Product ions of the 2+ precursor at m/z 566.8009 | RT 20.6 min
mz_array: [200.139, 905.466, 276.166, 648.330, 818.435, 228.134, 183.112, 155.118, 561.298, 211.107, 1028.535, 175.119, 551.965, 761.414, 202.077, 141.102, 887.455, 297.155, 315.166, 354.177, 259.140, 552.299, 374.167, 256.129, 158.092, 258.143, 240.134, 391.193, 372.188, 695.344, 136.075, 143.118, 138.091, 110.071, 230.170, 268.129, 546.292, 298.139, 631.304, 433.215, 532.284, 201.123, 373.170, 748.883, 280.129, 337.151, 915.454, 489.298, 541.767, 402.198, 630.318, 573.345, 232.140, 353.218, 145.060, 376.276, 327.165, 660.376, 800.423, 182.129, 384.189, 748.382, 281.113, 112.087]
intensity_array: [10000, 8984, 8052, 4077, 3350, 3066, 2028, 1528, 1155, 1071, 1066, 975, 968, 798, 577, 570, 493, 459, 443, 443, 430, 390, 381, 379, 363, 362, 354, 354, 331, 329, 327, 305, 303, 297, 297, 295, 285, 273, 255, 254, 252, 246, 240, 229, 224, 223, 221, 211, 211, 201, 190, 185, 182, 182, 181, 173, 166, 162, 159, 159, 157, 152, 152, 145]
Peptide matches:
1. NLSGISGIDTR, probability 99%
Mods: none; Elemental formula: C46H81N15O18; Calculated monoisotopic mass: 1131.5884 Da
Fragment ions:
175.119,y1 +R
276.166,y2 +T
391.193,y3 +D
561.298,y5 +GI
648.330,y6 +S
761.414,y7 +I
818.435,y8 +G
905.466,y9 +S
228.134,b2 +NL
315.166,b3 +S
372.188,b4 +G
158.092,y1-NH3
259.140,y2-NH3
374.167,y3-NH3
630.318,y6-H2O
631.304,y6-NH3
800.423,y8-H2O
887.455,y9-H2O
211.107,b2-NH3
297.155,b3-H2O
298.139,b3-NH3
354.177,b4-H2O
200.139,a2
145.060,SG internal
183.112,LS-H2O internal
201.123,LS internal
240.134,LSG-H2O internal
258.143,LSG internal
373.170,SGID internal
112.087,Imm-R-NH3

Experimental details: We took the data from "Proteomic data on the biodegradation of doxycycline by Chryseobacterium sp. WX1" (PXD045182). Sample origin: Chryseobacterium sp. P567. Sample details: strain: WX1; material: cells; time: 24 h; medium: doxycycline degradation medium. Proteolytic enzyme: trypsin. The peptide ions were fragmented by HCD; the mass spectrometer was Orbitrap Exploris 480.